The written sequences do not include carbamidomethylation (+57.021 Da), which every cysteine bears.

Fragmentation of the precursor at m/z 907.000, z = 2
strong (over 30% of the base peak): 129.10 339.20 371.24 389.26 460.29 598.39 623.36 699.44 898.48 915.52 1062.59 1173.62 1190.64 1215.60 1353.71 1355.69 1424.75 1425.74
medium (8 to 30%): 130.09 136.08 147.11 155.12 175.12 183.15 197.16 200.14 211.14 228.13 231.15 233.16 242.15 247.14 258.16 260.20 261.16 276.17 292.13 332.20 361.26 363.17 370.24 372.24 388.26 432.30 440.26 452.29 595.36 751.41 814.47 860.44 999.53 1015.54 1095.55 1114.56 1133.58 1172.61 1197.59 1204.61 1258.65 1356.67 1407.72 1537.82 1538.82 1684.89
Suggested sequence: KFIAYQFTDTPLQIK 99%
Matched intensity: 83%
Bonds covered: 13 of 14
From protein: Transcription elongation factor SPT5 (SUPT5H, O00267)
Protein's organism: Homo sapiens
Residues whose order the peaks leave open: P11-L12
Fragment annotation: 129.10 y1-H2O, 130.09 y1-NH3, 136.08 imm. Y, 147.11 y1, 183.15 internal PL-CO, 211.14 internal PL, 233.16 internal FI-CO, 242.15 internal LQ, 258.16 b2-H2O, 260.20 y2, 261.16 internal FI, 276.17 b2, 292.13 internal YQ, 332.20 internal FIA, 339.20 internal PLQ, 361.26 a3, 363.17 internal AYQ, 370.24 y3-H2O, 371.24 b3-H2O, 388.26 y3, 389.26 b3, 432.30 a4, 452.29 internal PLQI, 460.29 b4, 595.36 a5, 598.39 y5, 623.36 b5, 699.44 y6, 751.41 b6, 814.47 y7, 898.48 b7, 915.52 y8, 999.53 b8, 1062.59 y9, 1114.56 b9, 1173.62 y10-NH3, 1190.64 y10, 1197.59 b10-H2O, 1215.60 b10, 1353.71 y11, 1407.72 b12-H2O, 1424.75 y12, 1425.74 b12, 1537.82 y13, 1538.82 y13 isotope, 1684.89 y14

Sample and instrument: The analysed material came from Homo sapiens. Sample conditions: strain: HEK293T; material: cells; treatment: paclitaxel (mitotic arrest); time: mitosis; medium: DMEM with 10% fetal bovine serum; extract: anti-FLAG immunoprecipitation, in-gel digest. Digest: trypsin. Instrument: Q Exactive HF (fragmentation by HCD).